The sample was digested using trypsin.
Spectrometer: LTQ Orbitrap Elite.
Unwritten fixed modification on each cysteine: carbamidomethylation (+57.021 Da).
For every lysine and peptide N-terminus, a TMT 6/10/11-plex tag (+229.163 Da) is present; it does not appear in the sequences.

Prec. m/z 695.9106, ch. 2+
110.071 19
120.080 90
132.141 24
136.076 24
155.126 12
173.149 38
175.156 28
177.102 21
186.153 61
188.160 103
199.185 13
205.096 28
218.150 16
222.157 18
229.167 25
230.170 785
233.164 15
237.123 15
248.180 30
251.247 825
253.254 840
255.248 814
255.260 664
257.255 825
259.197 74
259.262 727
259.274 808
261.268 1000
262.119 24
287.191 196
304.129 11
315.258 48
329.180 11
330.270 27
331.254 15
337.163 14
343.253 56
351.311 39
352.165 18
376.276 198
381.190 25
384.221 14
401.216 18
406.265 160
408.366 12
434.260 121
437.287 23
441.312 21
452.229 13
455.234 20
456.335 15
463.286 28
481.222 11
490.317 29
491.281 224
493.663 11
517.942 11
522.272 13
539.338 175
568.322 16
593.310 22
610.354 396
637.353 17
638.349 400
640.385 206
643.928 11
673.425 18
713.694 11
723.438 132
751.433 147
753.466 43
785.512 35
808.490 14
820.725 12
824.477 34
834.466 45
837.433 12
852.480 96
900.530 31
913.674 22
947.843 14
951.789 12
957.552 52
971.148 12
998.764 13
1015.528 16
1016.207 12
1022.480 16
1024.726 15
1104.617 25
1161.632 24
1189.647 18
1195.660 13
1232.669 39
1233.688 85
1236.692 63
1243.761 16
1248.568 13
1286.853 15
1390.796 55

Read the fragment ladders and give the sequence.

Precursor neutral mass is 1389.807 Da (m/z 695.9106, charge state 2+).

y ions, from the C-terminus, starting at water plus a proton (19.018):
y1 376.276: +357.258 = K(+229.16)
y2 539.338: +163.062 = Y
y3 640.385: +101.047 = T
y4 753.466: +113.081 = L/I
y5 900.530: +147.064 = F
y6 957.552: +57.022 = G
y7 1104.617: +147.065 = F
Gap between the last y ion and the whole peptide (MH+): 286.20 = G with the terminal +229.16

Start at 1.007 (a proton) and follow the b series from the N-terminus:
b1 287.191: +286.184 = G with the terminal +229.16
b2 434.260: +147.069 = F
b3 491.281: +57.021 = G
b4 638.349: +147.068 = F
b5 751.433: +113.084 = L/I
b6 852.480: +101.047 = T
The last b ion falls 520.32 short of MH+ minus water, which corresponds to a gap (could be K(+229.16) + Y, in either order)

matched_peptide = GFGFITYK; calculated_mass = 1389.806 Da. The mass differences alone cannot distinguish L from I.

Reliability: 99%
Peak identities: Imm-F = 120.080, Imm-Y = 136.076, whole tag = 230.170, a1 = 259.197, b1 = 287.191, y1 = 376.276, a2 = 406.265, b2 = 434.260, a3 = 463.286, b3 = 491.281, y2 = 539.338, a4 = 610.354, b4 = 638.349, y3 = 640.385, a5 = 723.438, b5 = 751.433, y4 = 753.466, b6-18 = 834.466, b6 = 852.480, y5 = 900.530, y6 = 957.552, y7 = 1104.617